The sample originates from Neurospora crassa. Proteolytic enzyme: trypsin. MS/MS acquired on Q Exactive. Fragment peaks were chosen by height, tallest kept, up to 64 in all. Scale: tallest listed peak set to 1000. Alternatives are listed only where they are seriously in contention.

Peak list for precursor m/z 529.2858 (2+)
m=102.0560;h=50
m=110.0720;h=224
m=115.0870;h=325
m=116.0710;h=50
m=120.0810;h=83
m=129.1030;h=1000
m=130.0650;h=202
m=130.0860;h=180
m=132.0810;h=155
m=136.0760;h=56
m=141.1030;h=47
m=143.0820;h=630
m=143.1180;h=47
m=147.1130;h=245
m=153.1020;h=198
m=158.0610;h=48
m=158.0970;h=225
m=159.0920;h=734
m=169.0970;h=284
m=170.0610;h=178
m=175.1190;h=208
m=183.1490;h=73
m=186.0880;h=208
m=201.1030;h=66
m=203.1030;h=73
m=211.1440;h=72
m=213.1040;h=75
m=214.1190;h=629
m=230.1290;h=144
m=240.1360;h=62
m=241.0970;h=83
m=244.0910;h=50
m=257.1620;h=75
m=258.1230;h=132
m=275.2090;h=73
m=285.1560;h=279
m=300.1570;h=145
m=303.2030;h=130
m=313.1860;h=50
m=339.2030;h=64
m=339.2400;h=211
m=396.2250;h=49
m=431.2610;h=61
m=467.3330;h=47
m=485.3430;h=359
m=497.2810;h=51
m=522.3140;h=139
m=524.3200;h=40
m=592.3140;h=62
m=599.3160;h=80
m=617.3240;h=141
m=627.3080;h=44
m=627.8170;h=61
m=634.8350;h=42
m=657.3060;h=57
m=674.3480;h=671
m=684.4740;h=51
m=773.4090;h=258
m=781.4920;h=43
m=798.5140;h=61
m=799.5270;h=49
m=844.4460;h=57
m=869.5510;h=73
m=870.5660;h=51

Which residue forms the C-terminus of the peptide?
Residue: lysine (K).

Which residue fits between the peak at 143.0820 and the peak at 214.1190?
The residue mass of alanine (A) is 71.0371, which matches the gap of 71.0370.

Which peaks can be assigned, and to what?
- 129.1030: y1-H2O
- 674.3480: y7
- 143.0820: b2
- 214.1190: b3
- 115.0870: a2
- 285.1560: b4
- 773.4090: y8
- 147.1130: y1
- 130.0860: y1-NH3
- 300.1570: y6-H2O(2+)
- 617.3240: y6
- 303.2030: y3
- 599.3160: y6-H2O
- 257.1620: a4
- 431.2610: y4
- 844.4460: y9
- 102.0560: imm(E)
- 244.0910: int. GGE
- 313.1860: int. AAAV
- 627.3080: b8

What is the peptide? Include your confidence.
AAAAVGGEQGVK (high, 99%)

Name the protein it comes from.
RSC complex subunit (NCU08003, Q7SAN7), residues 642 to 653.

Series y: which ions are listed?
y1, y3, y4, y6, y7, y8 and y9.

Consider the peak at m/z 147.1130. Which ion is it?
The peak at m/z 147.1130 belongs to y1, i.e. the last residue (K), charge 1+.